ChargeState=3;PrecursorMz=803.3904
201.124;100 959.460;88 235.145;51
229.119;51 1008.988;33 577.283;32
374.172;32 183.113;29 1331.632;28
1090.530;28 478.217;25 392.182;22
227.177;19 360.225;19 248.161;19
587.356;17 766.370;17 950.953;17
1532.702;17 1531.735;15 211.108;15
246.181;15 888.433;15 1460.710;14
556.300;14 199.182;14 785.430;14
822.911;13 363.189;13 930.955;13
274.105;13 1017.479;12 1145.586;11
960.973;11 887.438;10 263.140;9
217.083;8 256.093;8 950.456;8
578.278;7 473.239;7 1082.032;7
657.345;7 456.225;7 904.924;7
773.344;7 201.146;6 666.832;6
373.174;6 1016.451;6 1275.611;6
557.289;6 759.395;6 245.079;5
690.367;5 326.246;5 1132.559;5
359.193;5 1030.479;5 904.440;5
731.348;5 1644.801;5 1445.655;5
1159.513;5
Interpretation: EVYVGSEIAEGEKEEGDNINVK
Probability correct: 99%
PTMs: none | Chemical formula: C102H162N26O41 | Monoisotopic mass: 2407.1391 Da | Bond coverage: 16 of 21 | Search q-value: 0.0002 | Observed mass: 2407.149 Da | Order not fixed by the main ion series: E1-V2, G11-E12, G16-D17, N18-I19, V21-K22
Explained peaks: a2 at 201.124 | b2-H2O at 211.108 | int(SE) at 217.083 | b2 at 229.119 | int(VY-CO) at 235.145 | y2 at 246.181 | int(GSE-H2O) at 256.093 | int(VY) at 263.140 | int(GSE) at 274.105 | y3 at 360.225 | int(VGSE) at 373.174 | b3-H2O at 374.172 | b3 at 392.182 | b4-H2O at 473.239 | y5 at 587.356 | y7 at 759.395 | y14++ at 766.370 | y15++ at 822.911 | y16++ at 887.438 | y8 at 888.433 | y17++ at 930.955 | y18-H2O++ at 950.456 | y18-NH3++ at 950.953 | y18++ at 959.460 | y19++ at 1008.988 | b19-NH3++ at 1016.451 | y9 at 1017.479 | y20++ at 1090.530 | y10 at 1145.586 | y12 at 1331.632 | y13 at 1460.710 | y14 at 1531.735 | y15 at 1644.801

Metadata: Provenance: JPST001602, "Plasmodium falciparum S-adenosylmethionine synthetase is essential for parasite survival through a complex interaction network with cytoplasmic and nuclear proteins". Digestion: trypsin. Fragment ions were generated by HCD.